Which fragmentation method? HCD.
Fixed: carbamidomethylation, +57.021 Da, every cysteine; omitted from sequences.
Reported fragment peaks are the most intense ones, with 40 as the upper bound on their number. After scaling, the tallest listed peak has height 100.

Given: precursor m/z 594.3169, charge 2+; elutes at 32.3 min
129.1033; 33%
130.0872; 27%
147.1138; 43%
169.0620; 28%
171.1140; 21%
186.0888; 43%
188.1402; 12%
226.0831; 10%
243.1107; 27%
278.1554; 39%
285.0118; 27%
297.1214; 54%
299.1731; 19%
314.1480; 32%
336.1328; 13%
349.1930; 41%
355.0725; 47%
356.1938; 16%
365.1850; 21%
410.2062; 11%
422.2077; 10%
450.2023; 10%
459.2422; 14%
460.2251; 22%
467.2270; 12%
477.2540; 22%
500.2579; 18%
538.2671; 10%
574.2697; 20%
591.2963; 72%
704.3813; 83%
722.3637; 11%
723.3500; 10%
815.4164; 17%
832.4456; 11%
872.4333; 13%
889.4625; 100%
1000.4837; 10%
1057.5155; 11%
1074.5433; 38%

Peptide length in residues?
It contains 11 residues.

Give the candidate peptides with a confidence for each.
1. IGQGQLNQAMK - 0.99

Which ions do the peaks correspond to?
y8 at 889.4625, y6 at 704.3813, y5 at 591.2963, internal-GQ at 186.0888, y1 at 147.1138, y3 at 349.1930, y2 at 278.1554, y10 at 1074.5433, y1-H2O at 129.1033, internal-QGQ at 314.1480, y1-NH3 at 130.0872, internal-NQ at 243.1107, y4-NH3 at 460.2251, y4 at 477.2540, b2 at 171.1140, y5-NH3 at 574.2697, b3 at 299.1731, y7-NH3 at 815.4164, b4 at 356.1938, y4-H2O at 459.2422, y8-NH3 at 872.4333, b5-NH3 at 467.2270, y7 at 832.4456, y10-NH3 at 1057.5155

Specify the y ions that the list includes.
y1, y2, y3, y4, y5, y6, y7, y8 and y10.